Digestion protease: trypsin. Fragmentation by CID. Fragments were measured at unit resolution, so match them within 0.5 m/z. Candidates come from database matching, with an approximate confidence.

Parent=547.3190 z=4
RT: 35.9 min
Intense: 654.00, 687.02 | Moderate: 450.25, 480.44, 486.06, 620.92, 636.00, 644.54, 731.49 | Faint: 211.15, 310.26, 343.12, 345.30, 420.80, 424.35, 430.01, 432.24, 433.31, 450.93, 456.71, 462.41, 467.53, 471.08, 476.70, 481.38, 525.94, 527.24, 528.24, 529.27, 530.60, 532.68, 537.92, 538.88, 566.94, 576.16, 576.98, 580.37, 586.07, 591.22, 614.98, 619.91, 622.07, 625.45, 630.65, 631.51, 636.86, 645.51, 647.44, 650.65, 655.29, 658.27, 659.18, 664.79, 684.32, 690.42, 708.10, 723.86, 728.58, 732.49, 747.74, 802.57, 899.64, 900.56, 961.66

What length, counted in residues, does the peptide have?
Length: 20 residues.

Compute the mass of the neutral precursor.
2185.247 Da. Working: subtract the proton mass 1.00728 from the m/z, then multiply by 4.

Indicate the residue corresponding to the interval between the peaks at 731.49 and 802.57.
The spacing of 71.08 matches alanine (A), whose residue mass is 71.04.

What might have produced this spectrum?
KVVPLREALSGHPAWLSGLR
Confidence: 0.99
Other possibilities: none found

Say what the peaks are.
211.15,b2-NH3
310.26,b3-NH3
424.35,b4
432.24,y4
433.31,y4 isotope
450.25,y8 2+
486.06,b14 3+
620.92,y17 3+
644.54,b12 2+
654.00,y18 3+
687.02,y19 3+
728.58,b14 2+
731.49,y6
732.49,y6 isotope
802.57,y7
899.64,y8
900.56,y8 isotope